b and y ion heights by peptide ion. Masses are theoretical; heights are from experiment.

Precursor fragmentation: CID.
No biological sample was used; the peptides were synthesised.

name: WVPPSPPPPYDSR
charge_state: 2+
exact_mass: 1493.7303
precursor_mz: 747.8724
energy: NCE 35
mz_array: [262.1510, 286.1550, 367.6770, 377.1779, 383.2078, 416.2034, 464.7298, 480.2605, 508.2458, 540.2413, 556.7722, 567.2925, 605.2986, 637.2940, 654.8328, 664.3453, 734.3468, 761.3981, 831.3995, 858.4509, 928.4523, 1015.4843, 1112.5371, 1118.5669, 1209.5898, 1233.5939, 1320.6259]
intensity_array: [1, 1, 1, 1, 1, 1, 1, 1, 1, 1, 1, 1, 100, 1, 1, 1, 1, 1, 1, 1, 2, 1, 1, 1, 1, 1, 1]
annotation: ["y(2)", "b(2)", "y(6)^2+", "y(3)", "b(3)", "y(7)^2+", "y(8)^2+", "b(4)", "y(9)^2+", "y(4)", "y(10)^2+", "b(5)", "y(11)^2+", "y(5)", "y(12)^2+", "b(6)", "y(6)", "b(7)", "y(7)", "b(8)", "y(8)", "y(9)", "y(10)", "b(10)", "y(11)", "b(11)", "b(12)"]

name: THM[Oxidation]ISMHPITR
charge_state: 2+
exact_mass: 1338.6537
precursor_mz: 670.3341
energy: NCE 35
mz_array: [239.1139, 276.1666, 312.1848, 359.1566, 386.1493, 389.2507, 421.2211, 476.2124, 486.3035, 499.2333, 532.7545, 551.2808, 583.2783, 586.2654, 619.8102, 623.3624, 717.3058, 754.4028, 841.4349, 854.3647, 951.4175, 954.5189, 1064.5016, 1101.5543, 1165.5493]
intensity_array: [36, 9, 3, 7, 31, 4, 3, 5, 100, 21, 4, 64, 6, 8, 17, 66, 15, 32, 93, 59, 1, 68, 8, 76, 5]
annotation: ["b(2)", "y(2)", "y(5)^2+", "b(6)^2+", "b(3)", "y(3)", "y(7)^2+", "b(8)^2+", "y(4)", "b(4)", "b(9)^2+", "y(9)^2+", "b(10)^2+", "b(5)", "y(10)^2+", "y(5)", "b(6)", "y(6)", "y(7)", "b(7)", "b(8)", "y(8)", "b(9)", "y(9)", "b(10)"]

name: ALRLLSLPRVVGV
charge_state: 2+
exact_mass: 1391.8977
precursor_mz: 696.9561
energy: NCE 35
mz_array: [274.1761, 327.7185, 341.2296, 370.2449, 373.2445, 384.2605, 432.7869, 454.3136, 470.3029, 510.8375, 529.3456, 560.3717, 567.3977, 604.8955, 609.9059, 626.3984, 638.4166, 654.4297, 661.4376, 739.4825, 767.5138, 826.5145, 864.5665, 939.5986, 1020.6677, 1052.6826, 1119.7361, 1208.7838, 1218.8044, 1275.8259]
intensity_array: [1, 1, 21, 1, 1, 1, 1, 7, 1, 35, 13, 10, 12, 12, 14, 36, 100, 9, 6, 29, 47, 55, 5, 42, 1, 57, 2, 1, 1, 2]
annotation: ["y(3)", "b(6)^2+", "b(3)", "y(7)^2+", "y(4)", "b(7)^2+", "b(8)^2+", "b(4)", "y(9)^2+", "b(9)^2+", "y(5)", "b(10)^2+", "b(5)", "y(11)^2+", "b(11)^2+", "y(6)", "b(12)^2+", "b(6)", "y(12)^2+", "y(7)", "b(7)", "y(8)", "b(8)", "y(9)", "b(9)", "y(10)", "b(10)", "y(11)", "b(11)", "b(12)"]

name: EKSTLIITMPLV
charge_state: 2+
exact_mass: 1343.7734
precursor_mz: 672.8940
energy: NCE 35
mz_array: [231.1703, 258.1448, 328.2231, 345.1768, 393.2420, 446.2245, 459.2636, 509.2861, 557.8124, 559.3086, 560.3112, 608.3727, 673.3953, 785.4767, 786.4794, 886.5244, 899.5634, 1000.6111, 1017.5649, 1087.6432, 1114.6177, 1227.7018]
intensity_array: [3, 2, 100, 1, 1, 2, 26, 3, 8, 13, 35, 4, 1, 44, 32, 15, 2, 11, 55, 2, 6, 2]
annotation: ["y(2)", "b(2)", "y(3)", "b(3)", "b(7)^2+", "b(4)", "y(4)", "b(9)^2+", "b(10)^2+", "b(5)", "y(5)", "y(11)^2+", "y(6)", "b(7)", "y(7)", "b(8)", "y(8)", "y(9)", "b(9)", "y(10)", "b(10)", "b(11)"]

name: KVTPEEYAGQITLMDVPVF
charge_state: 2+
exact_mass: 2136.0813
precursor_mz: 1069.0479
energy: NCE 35
mz_array: [329.2183, 362.2074, 426.2711, 461.2758, 488.2427, 552.2720, 555.3137, 576.3028, 608.8140, 659.3379, 684.3563, 707.3433, 715.8799, 781.4001, 820.4274, 838.9136, 847.4196, 888.4478, 918.4567, 921.4750, 936.9742, 975.4782, 1034.5591, 1103.5367, 1162.6177, 1216.6208, 1219.6392, 1290.6763, 1317.6685, 1430.7526, 1453.7396, 1561.7931, 1582.7821, 1676.8199, 1711.8247, 1775.8884, 1808.8776, 1872.9412, 1909.9252, 1972.0096]
intensity_array: [2, 44, 1, 7, 1, 1, 1, 2, 1, 1, 4, 9, 2, 4, 3, 15, 8, 47, 13, 9, 12, 4, 4, 15, 1, 29, 5, 2, 10, 21, 2, 13, 1, 8, 1, 100, 3, 1, 1, 1]
annotation: ["b(3)", "y(3)", "b(4)", "y(4)", "b(9)^2+", "b(10)^2+", "b(5)", "y(5)", "b(11)^2+", "b(12)^2+", "b(6)", "y(6)", "b(13)^2+", "b(14)^2+", "y(7)", "b(15)^2+", "b(7)", "b(16)^2+", "b(8)", "y(8)", "b(17)^2+", "b(9)", "y(9)", "b(10)", "y(10)", "b(11)", "y(11)", "y(12)", "b(12)", "b(13)", "y(13)", "b(14)", "y(14)", "b(15)", "y(15)", "b(16)", "y(16)", "b(17)", "y(17)", "b(18)"]

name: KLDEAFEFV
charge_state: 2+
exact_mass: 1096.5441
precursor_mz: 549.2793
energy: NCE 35
mz_array: [242.1863, 265.1547, 279.1501, 352.6843, 357.2133, 394.1973, 417.2056, 486.2558, 490.7398, 541.2657, 557.2930, 612.3028, 704.3614, 741.3454, 833.4039, 856.3723, 969.4564, 980.4724]
intensity_array: [2, 48, 1, 1, 3, 13, 5, 9, 60, 8, 12, 5, 35, 2, 100, 2, 1, 69]
annotation: ["b(2)", "y(2)", "b(5)^2+", "b(6)^2+", "b(3)", "y(3)", "b(7)^2+", "b(4)", "b(8)^2+", "y(4)", "b(5)", "y(5)", "b(6)", "y(6)", "b(7)", "y(7)", "y(8)", "b(8)"]

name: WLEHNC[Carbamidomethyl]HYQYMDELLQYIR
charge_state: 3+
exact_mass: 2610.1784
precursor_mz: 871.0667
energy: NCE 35
mz_array: [283.6397, 288.2030, 290.1661, 300.1707, 403.2502, 429.2133, 451.2664, 489.2060, 525.2849, 566.2722, 570.7376, 579.3250, 634.7669, 672.3369, 680.3151, 692.4090, 716.2986, 736.3661, 781.8188, 805.4930, 817.8978, 839.3323, 840.3458, 886.4272, 903.8536, 934.5356, 960.3956, 966.4426, 977.4047, 1016.9377, 1023.4641, 1049.5626, 1080.9669, 1091.9935, 1140.4680, 1156.5148, 1162.4987, 1180.6030, 1213.0568, 1219.0406, 1268.5266, 1343.6664, 1431.5898, 1471.7250, 1562.6304, 1634.7883, 1677.6573, 1771.8472, 1806.7000]
intensity_array: [1, 7, 1, 5, 2, 7, 31, 12, 4, 9, 17, 52, 92, 2, 12, 69, 96, 12, 34, 45, 11, 100, 34, 5, 64, 37, 93, 10, 19, 70, 29, 79, 67, 48, 19, 81, 34, 57, 16, 50, 6, 49, 3, 13, 1, 2, 1, 1, 1]
annotation: ["b(4)^2+", "y(2)", "y(4)^2+", "b(2)", "y(6)^2+", "b(3)", "y(3)", "b(7)^2+", "y(8)^2+", "b(4)", "b(8)^2+", "y(4)", "b(9)^2+", "y(10)^2+", "b(5)", "y(5)", "b(10)^2+", "y(11)^2+", "b(11)^2+", "y(6)", "y(12)^2+", "b(12)^2+", "b(6)", "y(13)^2+", "b(13)^2+", "y(7)", "b(14)^2+", "y(14)^2+", "b(7)", "b(15)^2+", "y(15)^2+", "y(8)", "b(16)^2+", "y(16)^2+", "b(8)", "y(17)^2+", "b(17)^2+", "y(9)", "y(18)^2+", "b(18)^2+", "b(9)", "y(10)", "b(10)", "y(11)", "b(11)", "y(12)", "b(12)", "y(13)", "b(13)"]